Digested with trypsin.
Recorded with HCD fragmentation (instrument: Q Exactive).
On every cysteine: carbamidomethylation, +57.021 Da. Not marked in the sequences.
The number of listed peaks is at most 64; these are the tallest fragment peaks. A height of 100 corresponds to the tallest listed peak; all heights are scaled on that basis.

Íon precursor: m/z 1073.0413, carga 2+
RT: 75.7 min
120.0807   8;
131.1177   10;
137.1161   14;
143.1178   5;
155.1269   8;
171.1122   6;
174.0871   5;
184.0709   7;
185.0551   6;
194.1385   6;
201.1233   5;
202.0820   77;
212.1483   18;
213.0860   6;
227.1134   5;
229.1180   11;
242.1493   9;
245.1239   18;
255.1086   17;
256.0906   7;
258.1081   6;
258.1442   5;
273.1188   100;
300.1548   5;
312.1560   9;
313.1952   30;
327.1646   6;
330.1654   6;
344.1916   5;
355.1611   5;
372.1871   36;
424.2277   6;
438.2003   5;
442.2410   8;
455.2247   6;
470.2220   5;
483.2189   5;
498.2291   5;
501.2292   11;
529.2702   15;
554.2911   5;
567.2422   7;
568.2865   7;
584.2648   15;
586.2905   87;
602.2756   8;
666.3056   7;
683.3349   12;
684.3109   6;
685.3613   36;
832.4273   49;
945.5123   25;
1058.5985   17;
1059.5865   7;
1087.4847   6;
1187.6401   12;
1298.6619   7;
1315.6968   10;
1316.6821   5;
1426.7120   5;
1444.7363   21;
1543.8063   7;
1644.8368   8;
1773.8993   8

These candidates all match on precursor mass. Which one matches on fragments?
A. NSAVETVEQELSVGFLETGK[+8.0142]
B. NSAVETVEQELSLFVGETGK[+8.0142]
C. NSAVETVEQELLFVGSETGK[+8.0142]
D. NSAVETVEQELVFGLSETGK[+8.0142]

It is C, NSAVETVEQELLFVGSETGK[+8.0142]. Matched b and y ions stand at 18 for A, 18 for B, 21 for C and 19 for D.

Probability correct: 99%
Interpreted peaks: Imm-F at 120.08 | y1-18 at 137.12 | internal AV-28 at 143.12 | y1 at 155.13 | internal AV at 171.11 | a2 at 174.09 | b2-18 at 184.07 | b2-17 at 185.06 | y2-18 at 194.14 | internal TV at 201.12 | b2 at 202.08 | y2 at 212.15 | internal VE at 229.12 | a3 at 245.12 | b3-18 at 255.11 | b3-17 at 256.09 | internal EQ at 258.11 | internal SAV at 258.14 | b3 at 273.12 | internal AVE at 300.15 | internal VET-18 at 312.16 | y3 at 313.20 | internal VET at 330.17 | a4 at 344.19 | b4-17 at 355.16 | b4 at 372.19 | y4-18 at 424.23 | y4 at 442.24 | b5-18 at 483.22 | b5 at 501.23 | y5 at 529.27 | y6-18 at 568.29 | b6-18 at 584.26 | y6 at 586.29 | b6 at 602.28 | b7-18 at 683.33 | y7 at 685.36 | y8 at 832.43 | y9 at 945.51 | y10 at 1058.60 | b10 at 1087.48 | y11 at 1187.64 | y12-17 at 1298.66 | y12 at 1315.70 | y13 at 1444.74 | y14 at 1543.81 | y16 at 1773.90